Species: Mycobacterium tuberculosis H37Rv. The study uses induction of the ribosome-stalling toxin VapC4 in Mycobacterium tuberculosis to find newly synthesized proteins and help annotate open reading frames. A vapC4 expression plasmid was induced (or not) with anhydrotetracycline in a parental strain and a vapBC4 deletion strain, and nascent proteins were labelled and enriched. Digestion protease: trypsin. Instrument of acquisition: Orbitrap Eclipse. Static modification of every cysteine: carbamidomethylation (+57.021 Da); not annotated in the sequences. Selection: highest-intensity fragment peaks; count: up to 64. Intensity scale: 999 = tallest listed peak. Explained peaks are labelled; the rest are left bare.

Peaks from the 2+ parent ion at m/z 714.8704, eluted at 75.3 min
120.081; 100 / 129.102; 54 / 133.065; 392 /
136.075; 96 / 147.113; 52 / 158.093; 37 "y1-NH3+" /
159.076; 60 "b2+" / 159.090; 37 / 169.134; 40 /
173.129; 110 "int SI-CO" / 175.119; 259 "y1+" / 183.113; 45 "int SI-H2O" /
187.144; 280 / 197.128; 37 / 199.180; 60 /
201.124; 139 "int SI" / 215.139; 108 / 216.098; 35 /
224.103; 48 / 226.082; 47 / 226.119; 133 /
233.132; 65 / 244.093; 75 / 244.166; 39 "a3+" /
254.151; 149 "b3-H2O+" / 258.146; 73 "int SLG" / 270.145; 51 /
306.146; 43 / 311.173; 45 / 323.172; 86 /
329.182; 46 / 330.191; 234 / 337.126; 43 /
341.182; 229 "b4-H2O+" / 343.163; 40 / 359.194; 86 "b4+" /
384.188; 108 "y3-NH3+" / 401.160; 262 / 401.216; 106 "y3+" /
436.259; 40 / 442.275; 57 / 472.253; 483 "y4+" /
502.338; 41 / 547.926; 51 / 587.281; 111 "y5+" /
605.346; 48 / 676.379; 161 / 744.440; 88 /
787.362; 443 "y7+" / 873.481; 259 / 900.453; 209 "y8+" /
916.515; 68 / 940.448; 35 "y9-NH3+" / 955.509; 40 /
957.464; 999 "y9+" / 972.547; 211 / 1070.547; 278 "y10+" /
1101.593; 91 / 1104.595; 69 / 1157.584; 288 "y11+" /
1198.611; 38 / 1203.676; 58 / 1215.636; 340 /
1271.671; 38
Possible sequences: {"ASISLGLAEDAPER": "confident, 99%"}
Modified residues: none; Elemental formula: C60H101N17O23; Calculated mass: 1427.7256 Da; Bond coverage: 10 of 13; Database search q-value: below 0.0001; Source protein: 2-succinyl-5-enolpyruvyl-6-hydroxy-3-cyclohexene-1-carboxylate synthase (menD, P9WK11); Order not shown by the fragments: A1-S2, A8-E9, P12-E13